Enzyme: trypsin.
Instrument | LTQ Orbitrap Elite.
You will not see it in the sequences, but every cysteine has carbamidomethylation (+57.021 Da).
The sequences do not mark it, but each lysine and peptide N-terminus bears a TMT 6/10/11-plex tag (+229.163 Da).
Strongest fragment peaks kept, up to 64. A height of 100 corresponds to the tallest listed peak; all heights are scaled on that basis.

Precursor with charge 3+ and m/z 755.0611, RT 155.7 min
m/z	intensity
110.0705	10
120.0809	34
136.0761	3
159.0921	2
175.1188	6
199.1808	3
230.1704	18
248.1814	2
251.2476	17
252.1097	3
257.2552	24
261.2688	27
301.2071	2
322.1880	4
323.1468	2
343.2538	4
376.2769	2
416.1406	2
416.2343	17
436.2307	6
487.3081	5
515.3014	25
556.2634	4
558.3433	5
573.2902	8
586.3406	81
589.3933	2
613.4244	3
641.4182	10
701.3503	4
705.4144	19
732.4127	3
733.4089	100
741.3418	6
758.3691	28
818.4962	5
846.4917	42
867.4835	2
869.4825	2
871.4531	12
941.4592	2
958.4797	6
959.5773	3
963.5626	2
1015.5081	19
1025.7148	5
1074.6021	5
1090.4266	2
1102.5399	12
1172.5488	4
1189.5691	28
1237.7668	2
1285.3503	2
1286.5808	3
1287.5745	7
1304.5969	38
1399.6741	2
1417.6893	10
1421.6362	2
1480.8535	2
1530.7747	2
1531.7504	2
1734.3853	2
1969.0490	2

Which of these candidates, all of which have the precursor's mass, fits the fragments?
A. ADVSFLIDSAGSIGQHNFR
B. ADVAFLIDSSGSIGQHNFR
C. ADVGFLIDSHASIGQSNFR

B fits best. The b and y ion matches total 12 for A, 22 for B and 6 for C.

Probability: 0.99
What each peak is: 110.0705 is immonium H, 120.0809 is immonium F, 175.1188 is y1, 230.1704 is intact tag, 252.1097 is int. HN, 301.2071 is b1, 322.1880 is y2, 323.1468 is int. GQH, 416.2343 is b2, 436.2307 is y3, 487.3081 is a3, 515.3014 is b3, 556.2634 is y4-NH3, 558.3433 is a4, 573.2902 is y4, 586.3406 is b4, 701.3503 is y5, 705.4144 is a5, 733.4089 is b5, 741.3418 is y6-NH3, 758.3691 is y6, 818.4962 is a6, 846.4917 is b6, 871.4531 is y7, 941.4592 is y8-NH3, 958.4797 is y8, 959.5773 is b7, 1015.5081 is y9, 1074.6021 is b8, 1102.5399 is y10, 1172.5488 is y11-NH3, 1189.5691 is y11, 1286.5808 is y12-H2O, 1287.5745 is y12-NH3, 1304.5969 is y12, 1399.6741 is y13-H2O, 1417.6893 is y13, 1530.7747 is y14